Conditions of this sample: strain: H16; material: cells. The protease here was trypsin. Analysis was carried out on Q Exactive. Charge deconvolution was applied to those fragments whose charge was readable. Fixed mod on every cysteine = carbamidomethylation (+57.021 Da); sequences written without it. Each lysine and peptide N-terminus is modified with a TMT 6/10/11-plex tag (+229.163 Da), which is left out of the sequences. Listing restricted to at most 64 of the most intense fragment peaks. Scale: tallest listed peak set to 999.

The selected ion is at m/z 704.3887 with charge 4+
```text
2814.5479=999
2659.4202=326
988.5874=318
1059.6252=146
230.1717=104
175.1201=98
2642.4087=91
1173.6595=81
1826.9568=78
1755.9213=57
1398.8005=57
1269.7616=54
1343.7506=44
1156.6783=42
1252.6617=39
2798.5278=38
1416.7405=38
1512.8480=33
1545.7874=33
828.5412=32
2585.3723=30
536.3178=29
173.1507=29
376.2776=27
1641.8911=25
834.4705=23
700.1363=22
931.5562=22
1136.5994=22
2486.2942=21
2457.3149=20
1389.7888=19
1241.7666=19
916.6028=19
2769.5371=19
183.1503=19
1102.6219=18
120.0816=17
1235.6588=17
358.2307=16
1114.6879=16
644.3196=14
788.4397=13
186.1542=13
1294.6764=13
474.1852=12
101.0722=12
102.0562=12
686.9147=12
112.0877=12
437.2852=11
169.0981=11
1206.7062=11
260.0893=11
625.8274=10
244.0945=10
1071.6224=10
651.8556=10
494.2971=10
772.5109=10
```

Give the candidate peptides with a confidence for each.
1. QKGTDAPIENEAGNGLKNDR (99%)

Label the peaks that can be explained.
101.0722 [Q immonium]; 102.0562 [E immonium]; 112.0877 [R-NH3 immonium]; 175.1201 [y1]; 230.1717 [intact tag]; 358.2307 [b1]; 437.2852 [b4 2+]; 651.8556 [y10 2+]; 700.1363 [precursor-NH3 4+]; 772.5109 [b3]; 931.5562 [y6]; 988.5874 [b5]; 1059.6252 [b6]; 1102.6219 [y8]; 1156.6783 [b7]; 1173.6595 [y9]; 1241.7666 [a8]; 1269.7616 [b8]; 1398.8005 [b9]; 1416.7405 [y11]; 1512.8480 [b10]; 1545.7874 [y12]; 1641.8911 [b11]; 1755.9213 [y14]; 1826.9568 [y15]; 2457.3149 [y19]; 2814.5479 [precursor]

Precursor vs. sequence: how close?
The error is +0.6 ppm relative to the theoretical m/z of 704.3883.

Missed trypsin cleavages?
It contains 2, located after K2 and K17.

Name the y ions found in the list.
y1, y6, y8, y9, y10, y11, y12, y14, y15 and y19.

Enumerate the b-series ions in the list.
b1, b3, b4, b5, b6, b7, b8, b9, b10 and b11.